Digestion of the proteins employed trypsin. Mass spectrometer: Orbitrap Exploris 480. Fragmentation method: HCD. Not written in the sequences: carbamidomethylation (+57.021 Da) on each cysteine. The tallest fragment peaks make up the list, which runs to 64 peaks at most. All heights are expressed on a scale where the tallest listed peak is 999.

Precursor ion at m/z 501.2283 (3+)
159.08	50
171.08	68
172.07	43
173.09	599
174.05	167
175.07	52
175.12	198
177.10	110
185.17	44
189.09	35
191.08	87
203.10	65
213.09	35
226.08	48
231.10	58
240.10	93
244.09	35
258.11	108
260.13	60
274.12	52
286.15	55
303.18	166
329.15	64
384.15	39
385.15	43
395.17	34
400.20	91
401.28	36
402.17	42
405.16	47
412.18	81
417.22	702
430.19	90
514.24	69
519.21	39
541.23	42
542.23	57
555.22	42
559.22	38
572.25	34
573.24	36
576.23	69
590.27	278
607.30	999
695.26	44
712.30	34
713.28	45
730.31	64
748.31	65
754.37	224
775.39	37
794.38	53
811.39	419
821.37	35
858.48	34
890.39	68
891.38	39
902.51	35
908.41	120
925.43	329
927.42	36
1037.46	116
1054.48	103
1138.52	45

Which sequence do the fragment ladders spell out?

The 3+ precursor at m/z 501.2283 corresponds to a neutral mass of 1500.663 Da.

y ions, from the C-terminus, starting at water plus a proton (19.018):
y1 175.12: +156.10 = R
y2 303.18: +128.06 = Q
y3 417.22: +114.04 = N
y4 607.30: +190.08 = W(+3.99)
y5 754.37: +147.07 = F
y6 811.39: +57.02 = G
y7 925.43: +114.04 = N
y8 1054.48: +129.05 = E
What remains between the final y ion and the whole peptide (MH+)? 447.19 = a gap, not read here

From the N-terminus, the b series, with one proton (1.007) as its origin:
b2 173.09: +172.08 = a mass that would fit A + T
b3 260.13: +87.04 = S
b? 748.31: +488.18 = a gap, not read here

Across the two ladders, b 260.13 to the complement of y 1054.48: 188.07 = a mass that would fit G + M, or S + T

Combined: {172.08}S{188.07}ENGFW[Trp->Kynurenin]NQR. These steps give only the mass of each gap.

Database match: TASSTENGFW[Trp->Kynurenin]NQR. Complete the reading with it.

172.08 = TA (calculated 172.085)
188.07 = ST (calculated 188.080)
Calculated mass 1500.659 Da; observed 1500.663 Da.

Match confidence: strong, 90%
Matched peaks: 175.12 (y1 +R); 303.18 (y2 +Q); 417.22 (y3 +N); 607.30 (y4 +W[Trp->Kynurenin]); 754.37 (y5 +F); 811.39 (y6 +G); 925.43 (y7 +N); 1054.48 (y8 +E); 173.09 (b2 +TA); 260.13 (b3 +S); 748.31 (b8); 286.15 (y2-NH3); 400.20 (y3-NH3); 590.27 (y4-NH3); 908.41 (y7-NH3); 1037.46 (y8-NH3); 329.15 (b4-H2O); 430.19 (b5-H2O); 159.08 (int. AS); 171.08 (int. ST-H2O); 172.07 (int. NG); 175.07 (int. SS); 189.09 (int. ST); 203.10 (int. TE-CO); 213.09 (int. TE-H2O); 226.08 (int. EN-H2O); 231.10 (int. TE); 244.09 (int. EN); 395.17 (int. GFW[Trp->Kynurenin]); 405.16 (int. SSTE)